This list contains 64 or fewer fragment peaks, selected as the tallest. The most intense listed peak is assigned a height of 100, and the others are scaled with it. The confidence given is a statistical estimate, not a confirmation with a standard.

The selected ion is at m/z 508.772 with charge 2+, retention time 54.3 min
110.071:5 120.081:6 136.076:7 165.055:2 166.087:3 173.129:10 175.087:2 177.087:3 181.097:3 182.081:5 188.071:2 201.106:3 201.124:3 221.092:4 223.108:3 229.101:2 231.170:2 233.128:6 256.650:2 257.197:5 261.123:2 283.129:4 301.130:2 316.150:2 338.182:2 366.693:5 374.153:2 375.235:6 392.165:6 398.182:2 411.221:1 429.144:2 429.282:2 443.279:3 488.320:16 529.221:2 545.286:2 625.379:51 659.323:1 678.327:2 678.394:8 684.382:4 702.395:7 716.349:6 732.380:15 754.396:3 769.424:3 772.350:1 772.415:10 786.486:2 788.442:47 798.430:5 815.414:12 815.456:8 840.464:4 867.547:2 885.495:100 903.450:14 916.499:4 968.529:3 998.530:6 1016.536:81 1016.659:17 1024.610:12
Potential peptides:
#1 MPYHIRSI, probability 99%
Explained intensity: 61%
Bonds covered: 5 of 7
Residues the ladder does not order: R6-I8
Fragment ions: 375.235 is y3 | 488.320 is y4 | 625.379 is y5 | 788.442 is y6 | 885.495 is y7 | 229.101 is b2 | 392.165 is b3 | 529.221 is b4 | 201.124 is y2-18 | 374.153 is b3-18 | 201.106 is a2 | 1016.536 is precursor | 233.128 is PY-28 internal | 261.123 is PY internal | 301.130 is YH internal | 398.182 is PYH internal | 754.396 is PYHIRS internal | 110.071 is imm(H) | 136.076 is imm(Y)

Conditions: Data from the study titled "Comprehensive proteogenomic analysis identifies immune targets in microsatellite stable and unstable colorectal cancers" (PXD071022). Source organism: Homo sapiens. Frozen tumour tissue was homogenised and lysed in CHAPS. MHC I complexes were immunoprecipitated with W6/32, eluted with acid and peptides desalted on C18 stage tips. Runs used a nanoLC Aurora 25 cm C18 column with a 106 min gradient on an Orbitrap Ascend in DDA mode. Conditions of this sample: material: primary tumor tissue (colon); clinical group: colorectal adenocarcinoma; extract: HLA class I peptides (W6/32 immunoprecipitation). A protease was not used on the sample before the peptides were measured. Instrument: Orbitrap Ascend.